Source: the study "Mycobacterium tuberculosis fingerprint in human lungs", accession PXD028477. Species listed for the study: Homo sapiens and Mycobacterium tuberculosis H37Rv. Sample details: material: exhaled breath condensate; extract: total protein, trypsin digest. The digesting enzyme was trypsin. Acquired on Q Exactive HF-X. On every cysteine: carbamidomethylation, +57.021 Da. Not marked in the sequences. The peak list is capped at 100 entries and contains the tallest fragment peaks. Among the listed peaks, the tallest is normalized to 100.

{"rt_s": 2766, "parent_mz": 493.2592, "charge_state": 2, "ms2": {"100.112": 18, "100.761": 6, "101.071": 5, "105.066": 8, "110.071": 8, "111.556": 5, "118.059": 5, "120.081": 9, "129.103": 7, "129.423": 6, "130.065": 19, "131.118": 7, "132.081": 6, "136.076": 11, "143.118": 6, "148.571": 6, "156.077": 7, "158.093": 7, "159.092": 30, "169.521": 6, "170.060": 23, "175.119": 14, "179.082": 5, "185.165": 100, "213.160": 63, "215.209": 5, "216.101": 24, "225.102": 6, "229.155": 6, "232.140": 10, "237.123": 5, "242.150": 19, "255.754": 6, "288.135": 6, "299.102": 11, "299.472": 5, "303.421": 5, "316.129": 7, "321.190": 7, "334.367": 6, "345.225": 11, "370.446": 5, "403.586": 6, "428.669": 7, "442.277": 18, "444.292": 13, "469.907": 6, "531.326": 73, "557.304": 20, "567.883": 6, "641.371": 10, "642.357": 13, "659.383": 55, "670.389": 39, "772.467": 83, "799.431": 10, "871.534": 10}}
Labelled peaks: 229.155 y2 +PL | 442.277 y4 +GR | 557.304 y5 +D | 670.389 y6 +L | 799.431 y7 +E | 316.129 b2 +WE | 288.135 a2 | 159.092 imm(W)
Leading candidate: WELDGRPL
Reliability: 90%
Runners-up: nothing close
Modifications: none
Precursor error: +1.0 ppm
Protein: Putative thiosulfate sulfurtransferase (cysA1, P9WHF9)
Protein's organism: Mycobacterium tuberculosis
Order not fixed by the main ion series: G5-R6, P7-L8